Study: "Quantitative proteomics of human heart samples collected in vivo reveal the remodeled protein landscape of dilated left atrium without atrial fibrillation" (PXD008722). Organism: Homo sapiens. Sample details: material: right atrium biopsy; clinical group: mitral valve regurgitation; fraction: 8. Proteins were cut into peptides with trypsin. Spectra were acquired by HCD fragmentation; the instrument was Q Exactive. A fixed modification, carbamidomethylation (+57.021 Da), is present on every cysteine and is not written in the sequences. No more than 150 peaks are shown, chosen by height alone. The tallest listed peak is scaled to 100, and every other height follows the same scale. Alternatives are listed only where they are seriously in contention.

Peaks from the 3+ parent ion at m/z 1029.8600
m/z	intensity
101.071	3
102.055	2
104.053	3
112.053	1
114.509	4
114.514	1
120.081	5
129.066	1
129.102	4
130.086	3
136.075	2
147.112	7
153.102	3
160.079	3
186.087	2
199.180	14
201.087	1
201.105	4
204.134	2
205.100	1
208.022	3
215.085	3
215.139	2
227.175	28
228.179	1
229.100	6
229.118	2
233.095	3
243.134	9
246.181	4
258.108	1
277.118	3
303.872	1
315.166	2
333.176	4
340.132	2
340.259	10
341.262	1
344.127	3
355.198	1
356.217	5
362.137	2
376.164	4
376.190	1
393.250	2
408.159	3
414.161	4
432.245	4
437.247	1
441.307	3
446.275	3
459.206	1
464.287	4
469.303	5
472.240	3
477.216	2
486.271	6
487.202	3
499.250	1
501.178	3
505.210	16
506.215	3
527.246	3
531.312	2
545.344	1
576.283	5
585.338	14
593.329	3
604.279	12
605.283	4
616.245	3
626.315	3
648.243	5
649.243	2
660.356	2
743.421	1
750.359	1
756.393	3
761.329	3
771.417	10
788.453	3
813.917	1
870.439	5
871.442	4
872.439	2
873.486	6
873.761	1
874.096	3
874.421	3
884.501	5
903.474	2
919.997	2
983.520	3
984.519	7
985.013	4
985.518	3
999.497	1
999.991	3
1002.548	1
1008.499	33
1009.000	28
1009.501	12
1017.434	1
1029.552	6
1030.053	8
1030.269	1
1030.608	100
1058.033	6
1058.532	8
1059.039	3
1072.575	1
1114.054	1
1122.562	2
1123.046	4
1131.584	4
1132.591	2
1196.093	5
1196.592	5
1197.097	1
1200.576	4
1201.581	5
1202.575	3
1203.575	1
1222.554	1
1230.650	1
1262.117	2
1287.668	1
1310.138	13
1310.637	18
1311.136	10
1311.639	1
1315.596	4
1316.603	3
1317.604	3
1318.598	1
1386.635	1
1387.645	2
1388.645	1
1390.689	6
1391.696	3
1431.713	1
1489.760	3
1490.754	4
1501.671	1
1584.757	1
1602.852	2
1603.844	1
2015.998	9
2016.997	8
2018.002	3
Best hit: LLLEPMFEVPNSDIVCVEVDKEVVEGK - 0.99
Modified residues: only the fixed ones
Chemical formula: C137H223N31O45S2
Calculated mass: 3086.5556 Da
Protein: ATP-dependent clpX-like chaperone, mitochondrial (CLPX, O76031)
Organism: Homo sapiens
Order not fixed by the main ion series: P5-M6, P10-D13
Peaks accounted for: immonium E 102.06, immonium M 104.05, immonium F 120.08, y1-H2O 129.10, y1-NH3 130.09, y1 147.11, a2 199.18, internal-PM-CO 201.11, y2 204.13, internal-LE-CO 215.14, b2 227.18, b2+i 228.18, internal-PM 229.10, internal-EV 229.12, internal-LE 243.13, internal-FE 277.12, y3-H2O 315.17, y3 333.18, b3 340.26, b3+i 341.26, internal-LLE 356.22, internal-MFE 408.16, internal-PNSD 414.16, y4 432.25, a4 441.31, b4 469.30, internal-EVDK 472.24, internal-EPMF 505.21, internal-EPMF+i 506.22, internal-PNSDI 527.25, y5 531.31, internal-PMFEV 604.28, internal-PMFEV+i 605.28, internal-PNSDIV 626.32, y6 660.36, y7-NH3 771.42, y7 788.45, y8 903.47, y18-H2O²⁺ 999.50, y18-NH3²⁺ 999.99, y9 1002.55, y18²⁺ 1008.50, y18²⁺+i 1009.00, y18²⁺+2i 1009.50, y19²⁺ 1058.03, y19²⁺+i 1058.53, y19²⁺+2i 1059.04, b9 1072.58, y20-NH3²⁺ 1114.05, y20²⁺ 1122.56, y10 1131.58, y10+i 1132.59, y21²⁺ 1196.09, y21²⁺+i 1196.59, y21²⁺+2i 1197.10, y11 1230.65, y23²⁺ 1310.14, y23²⁺+i 1310.64, y23²⁺+2i 1311.14, y23²⁺+3i 1311.64, y12 1390.69, y12+i 1391.70, y13 1489.76, y13+i 1490.75, y14 1602.85, y14+i 1603.84, y18 2016.00, y18+i 2017.00, y18+2i 2018.00